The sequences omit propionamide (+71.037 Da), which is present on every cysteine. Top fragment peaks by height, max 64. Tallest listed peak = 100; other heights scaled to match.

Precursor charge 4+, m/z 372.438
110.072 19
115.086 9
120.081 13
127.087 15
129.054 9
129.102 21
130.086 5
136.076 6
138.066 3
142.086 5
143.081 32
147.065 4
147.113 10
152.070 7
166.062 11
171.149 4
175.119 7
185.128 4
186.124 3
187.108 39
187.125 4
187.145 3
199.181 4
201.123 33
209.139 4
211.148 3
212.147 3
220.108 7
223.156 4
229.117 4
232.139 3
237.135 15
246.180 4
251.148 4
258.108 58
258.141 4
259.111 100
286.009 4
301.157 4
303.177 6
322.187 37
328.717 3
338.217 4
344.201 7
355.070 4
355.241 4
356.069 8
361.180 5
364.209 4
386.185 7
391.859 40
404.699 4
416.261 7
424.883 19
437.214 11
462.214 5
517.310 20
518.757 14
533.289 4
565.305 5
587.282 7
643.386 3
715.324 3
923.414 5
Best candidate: DVVHIDNEKDFR
Conf.: 0.99
Alternatives: nothing close
PTMs: none | Calculated mass: 1485.7212 Da | Matched intensity: 31% | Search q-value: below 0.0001 | Precursor neutral mass: 1485.723 Da
Ions assigned:
110.072 19 Imm-H
115.086 9 ?
120.081 13 Imm-F
127.087 15 ?
129.054 9 ?
129.102 21 ?
130.086 5 ?
136.076 6 ?
138.066 3 ?
142.086 5 ?
143.081 32 ?
147.065 4 ?
147.113 10 ?
152.070 7 ?
166.062 11 ?
171.149 4 ?
175.119 7 y1
185.128 4 ?
186.124 3 ?
187.108 39 a2
187.125 4 ?
187.145 3 ?
199.181 4 ?
201.123 33 ?
209.139 4 ?
211.148 3 ?
212.147 3 ?
220.108 7 ?
223.156 4 ?
229.117 4 ?
232.139 3 ?
237.135 15 ?
246.180 4 ?
251.148 4 ?
258.108 58 ?
258.141 4 ?
259.111 100 ?
286.009 4 ?
301.157 4 ?
303.177 6 ?
322.187 37 y2
328.717 3 ?
338.217 4 ?
344.201 7 ?
355.070 4 ?
355.241 4 ?
356.069 8 ?
361.180 5 ?
364.209 4 ?
386.185 7 ?
391.859 40 y9+++
404.699 4 y6++
416.261 7 ?
424.883 19 y10+++
437.214 11 y3
462.214 5 y7++
517.310 20 ?
518.757 14 y8++
533.289 4 ?
565.305 5 y4
587.282 7 y9++
643.386 3 ?
715.324 3 ?
923.414 5 y7

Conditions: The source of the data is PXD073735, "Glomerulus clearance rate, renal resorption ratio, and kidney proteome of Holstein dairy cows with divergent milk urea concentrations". Organism(s): Bos taurus. Recorded for this sample: strain: German Holstein; material: kidney cortex and medulla; medium: total mixed ration, 15% crude protein. Cleavage enzyme: trypsin. Spectra were acquired on Q Exactive HF.